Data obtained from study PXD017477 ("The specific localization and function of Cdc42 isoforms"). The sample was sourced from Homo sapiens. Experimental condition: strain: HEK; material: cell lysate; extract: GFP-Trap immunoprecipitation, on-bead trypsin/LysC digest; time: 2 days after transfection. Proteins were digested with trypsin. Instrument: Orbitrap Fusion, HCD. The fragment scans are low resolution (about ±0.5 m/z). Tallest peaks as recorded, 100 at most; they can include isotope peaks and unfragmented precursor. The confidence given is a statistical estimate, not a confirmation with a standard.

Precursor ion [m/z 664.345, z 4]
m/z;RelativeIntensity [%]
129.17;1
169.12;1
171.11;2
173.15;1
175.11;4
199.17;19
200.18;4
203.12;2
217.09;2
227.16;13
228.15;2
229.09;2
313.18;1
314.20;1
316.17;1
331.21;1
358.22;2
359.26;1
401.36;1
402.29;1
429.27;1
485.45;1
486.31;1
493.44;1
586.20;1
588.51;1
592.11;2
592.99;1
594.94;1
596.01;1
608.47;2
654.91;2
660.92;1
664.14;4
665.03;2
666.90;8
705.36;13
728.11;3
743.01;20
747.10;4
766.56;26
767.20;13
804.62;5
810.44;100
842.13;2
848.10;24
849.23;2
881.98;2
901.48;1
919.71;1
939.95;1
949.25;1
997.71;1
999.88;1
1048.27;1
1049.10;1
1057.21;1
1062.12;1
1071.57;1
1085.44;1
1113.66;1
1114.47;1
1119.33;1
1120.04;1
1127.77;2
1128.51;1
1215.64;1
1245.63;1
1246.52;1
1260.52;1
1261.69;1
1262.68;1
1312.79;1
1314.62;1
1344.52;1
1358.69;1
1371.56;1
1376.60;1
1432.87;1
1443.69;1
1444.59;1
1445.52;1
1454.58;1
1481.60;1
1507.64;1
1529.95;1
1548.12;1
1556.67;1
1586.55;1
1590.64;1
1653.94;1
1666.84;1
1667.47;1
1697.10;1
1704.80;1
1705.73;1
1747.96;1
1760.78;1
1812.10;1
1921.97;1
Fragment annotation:
175.11 y1+
728.11 y12++
666.90 y17+++
705.36 y18+++
743.01 y19+++
766.56 y20+++
810.44 y21+++
848.10 y22+++
227.16 b2+
199.17 a2+
Best hit: ILMAIDSELVDRDVVHTSEEARR (prob. 0.99)
Formula: C111H188N34O39S; Calculated mass: 2653.3494 Da; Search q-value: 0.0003; Organism: Homo sapiens; Neutral mass: 2653.351 Da